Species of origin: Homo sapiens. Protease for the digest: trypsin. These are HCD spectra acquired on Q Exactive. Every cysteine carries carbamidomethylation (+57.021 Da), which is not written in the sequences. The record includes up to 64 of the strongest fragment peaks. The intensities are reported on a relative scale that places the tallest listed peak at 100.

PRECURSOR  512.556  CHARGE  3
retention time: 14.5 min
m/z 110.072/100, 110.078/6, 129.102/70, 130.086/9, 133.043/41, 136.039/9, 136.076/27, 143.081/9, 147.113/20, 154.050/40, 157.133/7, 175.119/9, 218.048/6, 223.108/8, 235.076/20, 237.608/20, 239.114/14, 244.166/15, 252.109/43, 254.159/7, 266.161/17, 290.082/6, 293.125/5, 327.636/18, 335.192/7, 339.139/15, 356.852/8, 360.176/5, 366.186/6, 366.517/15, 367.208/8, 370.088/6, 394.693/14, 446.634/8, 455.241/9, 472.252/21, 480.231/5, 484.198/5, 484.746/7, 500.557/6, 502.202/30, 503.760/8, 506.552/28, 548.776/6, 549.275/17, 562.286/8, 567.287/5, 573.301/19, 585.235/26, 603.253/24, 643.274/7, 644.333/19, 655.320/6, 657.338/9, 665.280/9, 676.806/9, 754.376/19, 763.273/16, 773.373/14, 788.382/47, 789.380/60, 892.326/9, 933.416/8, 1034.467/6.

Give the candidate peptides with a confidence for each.
HNSYTCEATHKTS
Chance of being right: 99%

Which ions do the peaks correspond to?
110.072 imm. H | 133.043 imm. C(cam) | 136.076 imm. Y | 252.109 b2 | 293.125 b5-H2O²⁺ | 335.192 y3 | 339.139 b3 | 367.208 internal-THK | 472.252 y4 | 484.198 b4-H2O | 502.202 b4 | 506.552 precursor-H2O³⁺ | 573.301 y5 | 585.235 b5-H2O | 603.253 b5 | 644.333 y6 | 665.280 b11²⁺ | 763.273 b6 | 773.373 y7 | 892.326 b7 | 933.416 y8 | 1034.467 y9

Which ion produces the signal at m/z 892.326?
It is b7 at m/z 892.326: the first 7 residues (HNSYTCE), charge 1+.

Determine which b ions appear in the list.
b2, b3, b4, b5, b6, b7 and b11.

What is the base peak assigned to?
The annotation at m/z 110.072 is imm. H, which stands for the immonium ion of histidine.

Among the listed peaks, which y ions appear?
y3, y4, y5, y6, y7, y8 and y9.